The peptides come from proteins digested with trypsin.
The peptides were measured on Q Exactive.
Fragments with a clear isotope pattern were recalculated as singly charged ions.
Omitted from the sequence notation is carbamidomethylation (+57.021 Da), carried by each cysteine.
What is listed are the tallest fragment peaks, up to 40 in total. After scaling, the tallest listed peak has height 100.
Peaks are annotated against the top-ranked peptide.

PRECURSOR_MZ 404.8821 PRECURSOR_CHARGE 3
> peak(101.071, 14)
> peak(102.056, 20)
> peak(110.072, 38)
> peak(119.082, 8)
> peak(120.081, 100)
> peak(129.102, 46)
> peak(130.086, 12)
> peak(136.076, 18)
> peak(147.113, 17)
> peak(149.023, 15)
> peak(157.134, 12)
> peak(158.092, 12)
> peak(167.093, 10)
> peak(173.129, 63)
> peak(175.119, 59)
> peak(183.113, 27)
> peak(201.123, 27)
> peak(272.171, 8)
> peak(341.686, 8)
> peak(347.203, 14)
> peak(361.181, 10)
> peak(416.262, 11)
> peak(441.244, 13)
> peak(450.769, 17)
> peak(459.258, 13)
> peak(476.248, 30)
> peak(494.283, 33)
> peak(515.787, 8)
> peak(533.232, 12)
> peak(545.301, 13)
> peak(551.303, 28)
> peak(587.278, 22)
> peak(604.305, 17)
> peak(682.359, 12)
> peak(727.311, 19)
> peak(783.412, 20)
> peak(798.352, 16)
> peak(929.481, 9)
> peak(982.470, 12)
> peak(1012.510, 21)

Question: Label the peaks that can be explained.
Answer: 101.071: immonium Q, 102.056: immonium E, 110.072: immonium H, 158.092: y1-NH3, 173.129: a2, 175.119: y1, 183.113: b2-H2O, 201.123: b2, 341.686: y6²⁺, 416.262: y4, 545.301: y5, 682.359: y6, 783.412: y7, 1012.510: y9

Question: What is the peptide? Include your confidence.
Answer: SLTQTHEAAVR
Chance of being right: 0.99

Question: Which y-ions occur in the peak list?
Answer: y1, y4, y5, y6, y7 and y9.

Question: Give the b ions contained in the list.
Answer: b2.

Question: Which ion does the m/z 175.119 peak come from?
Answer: Ion y1 is the peak at m/z 175.119: the last residue (R), charge 1+.